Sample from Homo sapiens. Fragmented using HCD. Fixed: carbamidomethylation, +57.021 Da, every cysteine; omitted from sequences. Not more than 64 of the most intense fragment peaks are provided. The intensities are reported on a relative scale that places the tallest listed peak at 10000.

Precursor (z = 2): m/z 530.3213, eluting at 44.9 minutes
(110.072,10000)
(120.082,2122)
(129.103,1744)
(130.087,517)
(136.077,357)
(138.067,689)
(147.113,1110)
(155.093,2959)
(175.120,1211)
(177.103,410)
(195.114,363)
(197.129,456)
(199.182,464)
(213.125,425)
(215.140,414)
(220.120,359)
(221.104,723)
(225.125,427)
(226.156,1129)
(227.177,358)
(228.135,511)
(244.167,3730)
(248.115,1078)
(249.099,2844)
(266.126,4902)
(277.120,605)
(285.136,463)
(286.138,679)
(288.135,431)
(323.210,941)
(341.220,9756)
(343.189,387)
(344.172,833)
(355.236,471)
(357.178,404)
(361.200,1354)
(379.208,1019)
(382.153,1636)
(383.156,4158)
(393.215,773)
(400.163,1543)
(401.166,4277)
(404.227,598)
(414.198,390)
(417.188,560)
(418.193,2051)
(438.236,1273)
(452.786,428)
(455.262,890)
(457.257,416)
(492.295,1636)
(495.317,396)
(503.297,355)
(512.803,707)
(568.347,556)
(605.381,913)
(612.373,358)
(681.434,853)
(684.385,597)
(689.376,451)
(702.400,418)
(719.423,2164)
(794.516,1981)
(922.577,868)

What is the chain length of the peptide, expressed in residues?
Residues: 9.

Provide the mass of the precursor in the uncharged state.
Neutral mass: 1058.628 Da; formula: (m/z − 1.00728) × 2.

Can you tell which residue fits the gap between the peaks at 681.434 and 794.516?
Measured gap 113.082 versus residue mass 113.084: a match to leucine or isoleucine (L/I).

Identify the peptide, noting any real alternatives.
1. HQLLLNPPK	99%

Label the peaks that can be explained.
147.113 = y1, 244.167 = y2, 341.220 = y3, 455.262 = y4, 228.135 = y4^2, 568.347 = y5, 681.434 = y6, 794.516 = y7, 922.577 = y8, 266.126 = b2, 379.208 = b3, 492.295 = b4, 605.381 = b5, 719.423 = b6, 129.103 = y1-H2O, 130.087 = y1-NH3, 226.156 = y2-H2O, 323.210 = y3-H2O, 438.236 = y4-NH3, 248.115 = b2-H2O, 249.099 = b2-NH3, 361.200 = b3-H2O, 702.400 = b6-NH3, 195.114 = PP internal, 199.182 = LL-CO internal, 227.177 = LL internal, 355.236 = QLL internal, 110.072 = imm H

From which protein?
Serine/threonine-protein phosphatase 6 regulatory subunit 2 (PPP6R2, O75170), residues 316 to 324.

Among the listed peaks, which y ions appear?
y1, y2, y3, y4, y5, y6, y7 and y8.